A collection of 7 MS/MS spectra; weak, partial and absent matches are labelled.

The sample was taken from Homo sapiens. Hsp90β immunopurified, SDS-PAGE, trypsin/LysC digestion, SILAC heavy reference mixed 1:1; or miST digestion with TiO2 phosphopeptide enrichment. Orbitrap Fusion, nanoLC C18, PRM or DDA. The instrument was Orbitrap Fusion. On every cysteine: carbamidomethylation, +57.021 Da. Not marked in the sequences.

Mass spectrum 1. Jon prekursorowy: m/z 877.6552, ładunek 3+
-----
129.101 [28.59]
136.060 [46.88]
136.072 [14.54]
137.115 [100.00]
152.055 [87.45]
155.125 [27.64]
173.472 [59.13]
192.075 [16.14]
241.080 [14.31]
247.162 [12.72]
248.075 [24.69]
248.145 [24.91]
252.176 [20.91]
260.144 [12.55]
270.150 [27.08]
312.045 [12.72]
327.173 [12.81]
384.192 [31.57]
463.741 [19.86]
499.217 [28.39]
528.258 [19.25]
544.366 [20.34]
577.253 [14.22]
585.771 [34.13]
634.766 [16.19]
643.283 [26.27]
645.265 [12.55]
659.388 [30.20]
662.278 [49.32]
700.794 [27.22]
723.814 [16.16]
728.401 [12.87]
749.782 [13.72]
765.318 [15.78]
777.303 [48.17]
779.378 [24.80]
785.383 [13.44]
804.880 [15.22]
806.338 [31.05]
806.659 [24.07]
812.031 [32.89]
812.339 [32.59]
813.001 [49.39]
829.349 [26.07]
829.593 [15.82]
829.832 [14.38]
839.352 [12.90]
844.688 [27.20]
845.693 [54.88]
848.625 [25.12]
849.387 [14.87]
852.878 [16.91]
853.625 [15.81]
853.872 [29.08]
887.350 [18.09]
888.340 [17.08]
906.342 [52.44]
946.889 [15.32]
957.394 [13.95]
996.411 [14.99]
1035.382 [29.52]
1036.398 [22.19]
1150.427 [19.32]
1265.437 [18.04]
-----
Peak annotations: 136.072 immonium Y; 137.115 y1-H2O; 155.125 y1; 270.150 y2; 384.192 y3; 499.217 y4; 544.366 b4; 659.388 b5; 662.278 y5; 728.401 b6-H3PO4; 749.782 b12-H3PO4++; 777.303 y6; 888.340 y7-H2O; 906.342 y7; 1035.382 y8; 1036.398 y8 isotope; 1265.437 y10
Best match: K[Label:13C(6)15N(2)]R[Label:13C(6)15N(4)]QIDS[Phospho]S[Phospho]EEDDDEEDYDNDK[Label:13C(6)15N(2)] - almost certain, 99%
Formula: C78[13C]18H147N19[15N]8O54P2
Monoisotopic mass: 2629.9429 Da
From protein: Chromodomain-helicase-DNA-binding protein 1 (CHD1, O14646)
Position in protein: 210-229

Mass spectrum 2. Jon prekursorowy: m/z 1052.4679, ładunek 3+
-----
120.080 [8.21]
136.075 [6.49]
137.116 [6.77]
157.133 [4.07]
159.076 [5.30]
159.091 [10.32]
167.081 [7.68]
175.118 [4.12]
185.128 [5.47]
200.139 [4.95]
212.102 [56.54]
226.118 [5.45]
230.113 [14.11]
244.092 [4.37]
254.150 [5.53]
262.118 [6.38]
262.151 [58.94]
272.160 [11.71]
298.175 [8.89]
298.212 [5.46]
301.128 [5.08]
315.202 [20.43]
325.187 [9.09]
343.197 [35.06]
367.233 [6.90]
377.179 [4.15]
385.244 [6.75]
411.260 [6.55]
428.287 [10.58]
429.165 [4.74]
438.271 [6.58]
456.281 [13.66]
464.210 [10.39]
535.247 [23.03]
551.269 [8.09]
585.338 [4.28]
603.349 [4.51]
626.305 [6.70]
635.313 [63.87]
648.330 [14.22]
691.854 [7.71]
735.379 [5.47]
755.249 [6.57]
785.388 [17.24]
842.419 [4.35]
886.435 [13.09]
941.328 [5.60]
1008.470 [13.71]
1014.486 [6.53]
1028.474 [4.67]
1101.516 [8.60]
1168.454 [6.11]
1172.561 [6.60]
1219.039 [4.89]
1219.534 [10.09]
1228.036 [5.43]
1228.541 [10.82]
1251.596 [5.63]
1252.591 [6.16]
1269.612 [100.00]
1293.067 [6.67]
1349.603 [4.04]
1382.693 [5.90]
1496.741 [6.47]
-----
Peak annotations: 120.080 immonium F; 157.133 int(AL-CO); 159.076 b2; 159.091 immonium W; 175.118 y1; 185.128 int(AL); 212.102 b3-H2O; 230.113 b3; 244.092 int(DQ); 254.150 int(SAL-H2O); 262.151 y2; 272.160 int(SAL); 298.212 int(ALL); 301.128 int(WN); 315.202 a4; 325.187 b4-H2O; 343.197 b4; 377.179 y3; 385.244 int(SALL); 428.287 a5; 438.271 b5-H2O; 456.281 b5; 464.210 y4; 535.247 y5; 551.269 y10++; 585.338 b6-H2O; 603.349 b6; 626.305 y12-H2O++; 635.313 y12++; 648.330 y6; 691.854 y13++; 785.388 y7; 886.435 y8; 1014.486 y9; 1101.516 y10; 1172.561 y11; 1228.036 y22-H3PO4++; 1228.541 y22-H3PO4++ isotope; 1251.596 y12-H2O; 1252.591 y12-NH3; 1269.612 y12; 1382.693 y13; 1496.741 y14
Best match: ASALLFSS[Phospho]DEEDQWNIPASQTHLASDSR - about even, 60% / ASALLFS[Phospho]SDEEDQWNIPASQTHLASDSR - less likely, 35%

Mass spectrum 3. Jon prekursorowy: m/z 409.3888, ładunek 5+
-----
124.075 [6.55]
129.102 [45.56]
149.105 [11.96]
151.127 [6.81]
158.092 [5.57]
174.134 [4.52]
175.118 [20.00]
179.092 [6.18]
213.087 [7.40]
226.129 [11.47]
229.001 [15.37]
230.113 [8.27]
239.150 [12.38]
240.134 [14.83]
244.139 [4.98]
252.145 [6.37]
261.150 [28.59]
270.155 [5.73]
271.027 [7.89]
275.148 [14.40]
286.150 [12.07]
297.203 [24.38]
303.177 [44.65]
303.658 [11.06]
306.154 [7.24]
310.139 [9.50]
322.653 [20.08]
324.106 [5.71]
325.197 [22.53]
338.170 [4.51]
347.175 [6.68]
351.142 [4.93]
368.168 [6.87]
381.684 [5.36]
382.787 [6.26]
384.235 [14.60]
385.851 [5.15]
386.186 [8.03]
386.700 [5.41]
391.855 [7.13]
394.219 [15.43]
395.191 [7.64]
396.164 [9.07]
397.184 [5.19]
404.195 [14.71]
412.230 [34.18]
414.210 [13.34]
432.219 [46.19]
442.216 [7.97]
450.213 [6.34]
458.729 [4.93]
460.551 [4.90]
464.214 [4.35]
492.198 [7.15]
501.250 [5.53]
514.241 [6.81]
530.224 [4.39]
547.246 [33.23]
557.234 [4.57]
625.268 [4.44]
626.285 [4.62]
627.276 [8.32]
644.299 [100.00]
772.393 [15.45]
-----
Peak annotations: 158.092 y1-NH3; 175.118 y1; 213.087 int(PD); 226.129 b2-H3PO4; 230.113 int(TQ); 275.148 b5-H3PO4++; 286.150 y2-NH3; 303.177 y2; 303.658 b6-H3PO4++; 322.653 y5++; 324.106 b2; 325.197 b3-H3PO4; 347.175 b7-H3PO4++; 386.700 y6++; 396.164 b7++; 404.195 b8-H3PO4++; 412.230 b4-H3PO4; 414.210 y3-H2O; 432.219 y3; 442.216 y7-NH3++; 492.198 b4-H2O; 501.250 y8++; 530.224 y4-NH3; 547.246 y4; 626.285 y5-H2O; 627.276 y5-NH3; 644.299 y5; 772.393 y6
Best match: RS[Phospho]VSHGSNHTQKPDEQR - more likely than not, 80% / RSVS[Phospho]HGSNHTQKPDEQR - less likely, 20%
From protein: Protein PRRC2C (PRRC2C, Q9Y520)
Position in protein: 923-939

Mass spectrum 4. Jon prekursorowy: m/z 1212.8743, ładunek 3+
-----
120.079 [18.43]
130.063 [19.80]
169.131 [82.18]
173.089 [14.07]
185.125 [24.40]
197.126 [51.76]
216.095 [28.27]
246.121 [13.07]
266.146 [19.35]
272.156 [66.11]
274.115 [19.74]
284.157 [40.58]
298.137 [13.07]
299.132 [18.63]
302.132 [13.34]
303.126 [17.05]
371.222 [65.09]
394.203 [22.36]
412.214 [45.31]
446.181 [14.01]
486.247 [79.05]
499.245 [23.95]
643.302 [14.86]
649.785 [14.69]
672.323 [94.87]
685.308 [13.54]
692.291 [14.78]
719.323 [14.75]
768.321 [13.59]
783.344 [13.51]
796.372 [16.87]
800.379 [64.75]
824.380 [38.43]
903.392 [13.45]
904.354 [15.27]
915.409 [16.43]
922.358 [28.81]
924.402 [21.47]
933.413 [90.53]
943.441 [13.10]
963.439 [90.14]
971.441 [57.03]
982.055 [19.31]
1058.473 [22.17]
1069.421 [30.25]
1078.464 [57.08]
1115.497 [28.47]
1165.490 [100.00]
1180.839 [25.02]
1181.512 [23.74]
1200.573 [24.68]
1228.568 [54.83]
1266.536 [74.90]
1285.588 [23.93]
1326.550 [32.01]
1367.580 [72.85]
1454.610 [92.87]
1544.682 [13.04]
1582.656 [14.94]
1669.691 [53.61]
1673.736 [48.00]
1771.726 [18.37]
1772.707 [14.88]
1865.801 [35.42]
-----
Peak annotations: 120.079 immonium F; 169.131 int(PV-CO); 173.089 int(TA); 185.125 y1; 197.126 int(PV); 216.095 int(SQ); 246.121 a2; 266.146 int(PVS-H2O); 272.156 y2; 274.115 b2; 284.157 int(PVS); 298.137 int(AEP); 302.132 int(TAE); 303.126 int(SQS); 371.222 y3; 412.214 int(PVSQ); 486.247 y4; 499.245 int(PVSQS); 643.302 b12-H3PO4++; 672.323 y5; 692.291 b12++; 783.344 y6-NH3; 800.379 y6; 824.380 b7-H3PO4; 904.354 b7-H2O; 922.358 b7; 924.402 y16-H2O++; 933.413 y16++; 963.439 y7; 971.441 b8-H3PO4; 1058.473 b9-H3PO4; 1069.421 b8; 1078.464 y8; 1115.497 b10-H3PO4; 1165.490 y9; 1228.568 b11-H3PO4; 1266.536 y10; 1285.588 b12-H3PO4; 1326.550 b11; 1367.580 y11; 1454.610 y12; 1544.682 b15-H3PO4; 1582.656 y13; 1669.691 y14; 1673.736 b16-H3PO4; 1771.726 b16; 1772.707 b16 isotope; 1865.801 y16
Best match: SWS[Phospho]DR[Label:13C(6)15N(4)]SIFSGIGSTAEPVSQSTTSDYQWDVSR[Label:13C(6)15N(4)] - more likely than not, 70% / SWSDR[Label:13C(6)15N(4)]S[Phospho]IFSGIGSTAEPVSQSTTSDYQWDVSR[Label:13C(6)15N(4)] - less likely, 25%
From protein: Protein LYRIC (MTDH, Q86UE4)
Position in protein: 339-370

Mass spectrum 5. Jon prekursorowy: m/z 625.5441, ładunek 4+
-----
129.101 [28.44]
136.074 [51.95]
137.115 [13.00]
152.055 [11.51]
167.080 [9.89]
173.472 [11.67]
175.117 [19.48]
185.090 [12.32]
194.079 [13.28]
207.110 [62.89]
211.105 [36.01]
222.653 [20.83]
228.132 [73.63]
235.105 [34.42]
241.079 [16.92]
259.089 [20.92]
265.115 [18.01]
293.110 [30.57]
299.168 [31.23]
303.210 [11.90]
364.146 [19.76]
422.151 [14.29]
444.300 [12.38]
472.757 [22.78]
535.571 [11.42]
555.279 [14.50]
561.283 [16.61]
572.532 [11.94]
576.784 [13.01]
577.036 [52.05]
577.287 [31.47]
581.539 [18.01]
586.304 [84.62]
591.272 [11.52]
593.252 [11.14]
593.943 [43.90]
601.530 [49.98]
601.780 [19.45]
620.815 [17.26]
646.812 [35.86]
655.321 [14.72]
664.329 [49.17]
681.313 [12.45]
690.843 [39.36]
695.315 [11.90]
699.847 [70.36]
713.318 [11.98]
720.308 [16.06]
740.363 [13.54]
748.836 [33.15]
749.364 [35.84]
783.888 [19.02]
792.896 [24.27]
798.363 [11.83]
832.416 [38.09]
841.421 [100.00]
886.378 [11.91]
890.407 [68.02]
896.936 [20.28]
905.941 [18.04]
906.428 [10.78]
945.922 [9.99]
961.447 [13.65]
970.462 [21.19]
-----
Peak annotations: 136.074 immonium Y; 167.080 int(PS-H2O); 175.117 y1; 185.090 int(PS); 207.110 int(AY-CO); 211.105 b2-NH3; 222.653 y3++; 228.132 b2; 235.105 int(AY); 241.079 int(EE-H2O); 259.089 int(EE); 265.115 int(YE-CO); 293.110 int(YE); 299.168 b3; 364.146 int(AYE); 422.151 int(YEE); 444.300 y3; 586.304 y10++; 591.272 b5; 593.943 y16+++; 620.815 y11-H3PO4++; 664.329 y12-H3PO4++; 699.847 y13-H3PO4++; 713.318 y12++; 720.308 b6; 748.836 y13++; 792.896 y15-H3PO4++; 798.363 y14++; 841.421 y16-H3PO4++; 886.378 b8-H2O; 890.407 y16++; 905.941 y17-H3PO4++; 906.428 y17-H3PO4++ isotope; 945.922 y17-H2O++; 970.462 y18-H3PO4++
Best match: VQAYEEPSVASS[Phospho]PNGKESDLRR - highly likely, 95%
Formula: C101H164N31O41P
Monoisotopic mass: 2498.1439 Da
From protein: Ribonucleases P/MRP protein subunit POP1 (POP1, Q99575)
Position in protein: 719-740

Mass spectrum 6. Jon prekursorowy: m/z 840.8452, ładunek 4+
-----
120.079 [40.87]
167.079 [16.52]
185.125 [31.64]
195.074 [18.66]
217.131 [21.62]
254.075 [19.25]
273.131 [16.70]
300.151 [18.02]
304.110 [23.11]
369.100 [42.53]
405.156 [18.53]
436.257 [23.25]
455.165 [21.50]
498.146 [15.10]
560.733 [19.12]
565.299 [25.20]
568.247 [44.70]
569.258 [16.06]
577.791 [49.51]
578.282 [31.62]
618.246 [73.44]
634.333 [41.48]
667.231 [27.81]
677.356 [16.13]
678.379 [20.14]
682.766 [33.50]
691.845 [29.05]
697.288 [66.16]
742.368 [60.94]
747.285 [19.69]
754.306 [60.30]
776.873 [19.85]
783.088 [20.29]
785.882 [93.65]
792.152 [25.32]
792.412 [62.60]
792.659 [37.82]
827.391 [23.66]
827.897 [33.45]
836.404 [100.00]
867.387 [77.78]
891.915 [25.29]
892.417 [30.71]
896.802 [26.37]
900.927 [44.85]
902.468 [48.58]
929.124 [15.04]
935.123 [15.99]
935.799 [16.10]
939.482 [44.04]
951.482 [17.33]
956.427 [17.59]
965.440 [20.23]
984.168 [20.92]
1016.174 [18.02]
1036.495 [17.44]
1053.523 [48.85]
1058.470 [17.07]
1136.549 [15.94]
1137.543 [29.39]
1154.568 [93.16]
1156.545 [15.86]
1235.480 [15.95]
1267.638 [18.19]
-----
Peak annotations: 120.079 immonium F; 185.125 y1; 300.151 y2; 304.110 int(STD); 405.156 int(TSTD); 436.257 y3; 455.165 b4; 565.299 y4; 568.247 b5; 569.258 b5 isotope; 577.791 y9++; 634.333 y10++; 667.231 b12-H3PO4++; 678.379 y5; 691.845 y11++; 697.288 b6; 742.368 y12++; 754.306 b7; 776.873 y13-H2O++; 785.882 y13++; 792.412 y6; 827.391 y14-H2O++; 827.897 y14-NH3++; 836.404 y14++; 867.387 b8; 891.915 y15-H2O++; 892.417 y15-NH3++; 900.927 y15++; 939.482 y7; 956.427 y16-H2O++; 965.440 y16++; 1036.495 y8-NH3; 1053.523 y8; 1136.549 y9-H2O; 1137.543 y9-NH3; 1154.568 y9; 1267.638 y10
Best match: MADHLEGLS[Phospho]S[Phospho]DDEETSTDITNFNLEK[Label:13C(6)15N(2)]DR[Label:13C(6)15N(4)] - highly likely, 95%
Formula: C118[13C]12H206N30[15N]6O61P2S
Monoisotopic mass: 3359.3545 Da
From protein: PAX3- and PAX7-binding protein 1 (PAXBP1, Q9Y5B6)
Position in protein: 549-576

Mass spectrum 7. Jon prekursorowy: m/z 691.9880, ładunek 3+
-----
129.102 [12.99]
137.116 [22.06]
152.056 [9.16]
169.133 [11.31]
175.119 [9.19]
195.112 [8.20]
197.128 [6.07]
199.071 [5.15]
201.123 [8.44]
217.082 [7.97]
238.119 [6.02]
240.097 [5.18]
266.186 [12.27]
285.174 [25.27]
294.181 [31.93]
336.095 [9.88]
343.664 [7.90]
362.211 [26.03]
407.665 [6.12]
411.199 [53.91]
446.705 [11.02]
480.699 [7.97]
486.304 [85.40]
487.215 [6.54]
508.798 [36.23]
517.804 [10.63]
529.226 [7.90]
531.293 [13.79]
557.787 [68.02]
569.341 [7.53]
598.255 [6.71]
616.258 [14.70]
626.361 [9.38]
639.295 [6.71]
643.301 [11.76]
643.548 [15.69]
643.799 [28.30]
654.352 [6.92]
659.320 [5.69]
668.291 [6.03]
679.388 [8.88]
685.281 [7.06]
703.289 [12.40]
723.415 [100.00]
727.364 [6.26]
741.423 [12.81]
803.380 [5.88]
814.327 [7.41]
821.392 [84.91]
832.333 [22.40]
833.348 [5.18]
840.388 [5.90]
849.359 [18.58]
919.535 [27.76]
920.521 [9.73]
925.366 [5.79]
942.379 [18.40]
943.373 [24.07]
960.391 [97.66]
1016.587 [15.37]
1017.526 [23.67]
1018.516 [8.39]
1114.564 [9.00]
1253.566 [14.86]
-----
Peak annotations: 169.133 int(PV-CO); 175.119 y1; 195.112 int(PP); 197.128 int(PV); 199.071 int(ES-H2O); 217.082 int(ES); 285.174 y5-H3PO4++; 294.181 int(PPV); 336.095 int(PGT[Phospho]); 362.211 y7-H3PO4++; 407.665 b7-H2O++; 411.199 y7++; 480.699 b8++; 486.304 y4; 487.215 b4; 508.798 y10-H3PO4++; 529.226 b9++; 557.787 y10++; 569.341 y5-H3PO4; 616.258 b5; 626.361 y6-H3PO4; 685.281 b6-H2O; 703.289 b6; 723.415 y7-H3PO4; 803.380 y7-H2O; 814.327 b7-H2O; 821.392 y7; 832.333 b7; 833.348 b7 isotope; 919.535 y9-H3PO4; 942.379 b8-H2O; 943.373 b8-NH3; 960.391 b8; 1016.587 y10-H3PO4; 1114.564 y10; 1253.566 b11
Best match: KDNEESEQPPVPGT[Phospho]PTLR - almost certain, 99%
Formula: C84H137N24O35P
Monoisotopic mass: 2072.9416 Da
From protein: ATP-binding cassette sub-family C member 4 (ABCC4, O15439)
Position in protein: 633-650